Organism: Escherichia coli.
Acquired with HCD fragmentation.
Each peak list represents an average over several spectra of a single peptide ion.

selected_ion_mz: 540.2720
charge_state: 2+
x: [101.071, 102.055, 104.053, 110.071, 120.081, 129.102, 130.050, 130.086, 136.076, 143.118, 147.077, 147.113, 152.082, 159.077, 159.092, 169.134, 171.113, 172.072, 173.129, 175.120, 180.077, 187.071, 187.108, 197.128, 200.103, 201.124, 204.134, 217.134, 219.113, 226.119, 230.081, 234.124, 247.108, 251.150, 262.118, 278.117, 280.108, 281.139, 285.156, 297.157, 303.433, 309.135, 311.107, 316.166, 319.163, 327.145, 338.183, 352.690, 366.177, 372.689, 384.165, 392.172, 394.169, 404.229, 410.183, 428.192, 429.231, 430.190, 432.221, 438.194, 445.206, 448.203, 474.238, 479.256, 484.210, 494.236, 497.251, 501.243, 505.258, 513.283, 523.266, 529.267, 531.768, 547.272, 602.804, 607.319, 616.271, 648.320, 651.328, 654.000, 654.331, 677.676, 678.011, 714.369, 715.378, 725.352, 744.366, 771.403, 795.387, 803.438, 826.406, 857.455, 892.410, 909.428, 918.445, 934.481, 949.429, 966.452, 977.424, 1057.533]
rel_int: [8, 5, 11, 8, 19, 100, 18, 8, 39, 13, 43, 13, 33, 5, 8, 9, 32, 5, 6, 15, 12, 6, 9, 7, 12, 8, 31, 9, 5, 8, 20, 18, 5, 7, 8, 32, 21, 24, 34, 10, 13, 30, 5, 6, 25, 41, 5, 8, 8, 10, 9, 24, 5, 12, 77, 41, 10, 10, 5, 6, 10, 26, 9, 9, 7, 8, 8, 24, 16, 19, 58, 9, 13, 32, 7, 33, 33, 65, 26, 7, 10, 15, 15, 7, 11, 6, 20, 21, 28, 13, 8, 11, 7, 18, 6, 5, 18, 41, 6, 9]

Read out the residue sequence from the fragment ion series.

The precursor m/z of 540.2720 at charge 2+ translates to a neutral mass of 1078.529 Da.

Reading from the C-terminal end, the y series starts at water plus a proton (19.018):
y1 147.113: +128.095 = K
y2 204.134: +57.021 = G
y3 319.163: +115.029 = tentatively D
y4 448.203: +129.040 = E
y5 547.272: +99.069 = V
y6 648.320: +101.048 = T
y7 795.387: +147.067 = F
y8 909.428: +114.041 = N
y9 966.452: +57.024 = G
Going from the last y ion to the whole peptide (MH+): 113.08 = L/I

b series (read from the N-terminus; start 1.007, a proton):
b2 171.113: +170.106 = a mass that would fit A + V, or G + L/I
b3 285.156: +114.043 = N
b4 432.221: +147.065 = F

So far the sequence reads LGNFTVE[gap 115.029]GK, with masses in place of the unread parts. L stands for leucine or isoleucine, which have the same mass.

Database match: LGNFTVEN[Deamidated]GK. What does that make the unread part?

The gap of 115.029 is N[Deamidated], calculated 115.027.
Peptide mass: 1078.529 Da (calculated).

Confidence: 99%
Fragment annotation:
m/z 102.055: imm E
m/z 120.081: imm F
m/z 129.102: y1-H2O
m/z 130.086: y1-NH3
m/z 143.118: a2
m/z 147.113: y1
m/z 171.113: b2
m/z 187.108: y2-NH3
m/z 204.134: y2
m/z 285.156: b3
m/z 319.163: y3
m/z 404.229: a4
m/z 430.190: y4-H2O
m/z 432.221: b4
m/z 448.203: y4
m/z 529.267: y5-H2O
m/z 547.272: y5
m/z 648.320: y6
m/z 795.387: y7
m/z 892.410: y8-NH3
m/z 909.428: y8
m/z 949.429: y9-NH3
m/z 966.452: y9